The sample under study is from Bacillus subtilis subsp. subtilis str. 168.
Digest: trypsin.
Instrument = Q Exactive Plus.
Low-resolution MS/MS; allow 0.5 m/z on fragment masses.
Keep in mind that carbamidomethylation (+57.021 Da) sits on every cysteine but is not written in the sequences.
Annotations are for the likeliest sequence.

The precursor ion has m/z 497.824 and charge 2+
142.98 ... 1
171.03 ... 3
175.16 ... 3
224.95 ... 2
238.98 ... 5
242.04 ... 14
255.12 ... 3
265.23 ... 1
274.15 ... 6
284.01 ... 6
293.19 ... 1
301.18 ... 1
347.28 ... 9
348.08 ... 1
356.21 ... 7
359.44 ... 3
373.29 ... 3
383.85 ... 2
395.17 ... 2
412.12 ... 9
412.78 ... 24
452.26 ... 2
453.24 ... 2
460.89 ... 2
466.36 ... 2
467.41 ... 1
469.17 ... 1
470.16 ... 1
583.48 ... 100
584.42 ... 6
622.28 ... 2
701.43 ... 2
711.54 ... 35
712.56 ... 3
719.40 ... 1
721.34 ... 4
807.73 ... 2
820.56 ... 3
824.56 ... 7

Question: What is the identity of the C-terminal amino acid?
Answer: Arginine (R).

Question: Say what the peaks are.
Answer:
171.03,b(2)
175.16,y(1)
274.15,y(2)
284.01,b(3)
373.29,y(3)
412.12,b(4)
412.78,y(7)++
583.48,y(5)
584.42,y(5) isotope
622.28,b(6)
711.54,y(6)
712.56,y(6) isotope
721.34,b(7)
820.56,b(8)
824.56,y(7)

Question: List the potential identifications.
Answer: GIIQPIVVR
Confidence: high
Also possible: none in contention

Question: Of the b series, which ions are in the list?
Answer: b2, b3, b4, b6, b7 and b8.